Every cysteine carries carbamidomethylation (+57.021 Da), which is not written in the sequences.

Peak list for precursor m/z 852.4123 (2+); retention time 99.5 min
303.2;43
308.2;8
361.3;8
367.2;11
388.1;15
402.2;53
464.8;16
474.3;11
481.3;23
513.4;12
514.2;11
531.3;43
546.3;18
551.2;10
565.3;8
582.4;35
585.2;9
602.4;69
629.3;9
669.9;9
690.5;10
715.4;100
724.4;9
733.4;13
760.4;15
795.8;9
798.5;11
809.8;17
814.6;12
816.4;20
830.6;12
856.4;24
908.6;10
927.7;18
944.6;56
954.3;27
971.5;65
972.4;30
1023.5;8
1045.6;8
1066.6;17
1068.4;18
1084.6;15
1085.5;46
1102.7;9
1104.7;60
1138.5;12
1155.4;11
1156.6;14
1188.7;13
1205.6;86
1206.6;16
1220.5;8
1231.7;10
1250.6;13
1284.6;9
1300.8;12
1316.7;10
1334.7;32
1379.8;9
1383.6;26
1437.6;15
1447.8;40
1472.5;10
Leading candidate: QQLETCNDLAEVAGR
Confidence: confident, 99%
Competing matches: none
Modified residues: only the fixed ones
Molecular formula: C68H114N22O27S
Precursor mass error: +9.2 ppm
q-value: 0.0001
Precursor neutral mass: 1702.810 Da
Order not shown by the fragments: A13-R15
Identified fragments:
303.2  y3
402.2  y4
481.3  b4-H2O
513.4  y5-H2O
531.3  y5
582.4  b5-H2O
602.4  y6
715.4  y7
724.4  y13++
760.4  b6
830.6  y8
856.4  b7-H2O
944.6  y9
971.5  b8-H2O
972.4  b8-H2O M+1
1084.6  b9-H2O
1085.5  b9-NH3
1102.7  b9
1104.7  y10
1156.6  b10-NH3
1205.6  y11
1206.6  y11 M+1
1284.6  b11-H2O
1334.7  y12
1447.8  y13

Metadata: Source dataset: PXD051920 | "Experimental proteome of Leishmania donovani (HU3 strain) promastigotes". The sample is from Leishmania donovani. Mid-log promastigotes lysed in SDS/urea buffer; S-Trap trypsin digestion or short-run SDS-PAGE in-gel digestion with trypsin or chymotrypsin; C18 desalting; nanoLC (180 min gradient, C18) on LTQ-Orbitrap Velos Pro, top-20 DDA with dynamic exclusion. Sample details: strain: HU3; material: promastigote cells; time: mid-logarithmic growth phase; medium: RPMI with 10% fetal bovine serum and hemin. Digest: trypsin. Instrument used: LTQ Orbitrap Velos. Fragments were measured at unit resolution, so match them within 0.5 m/z.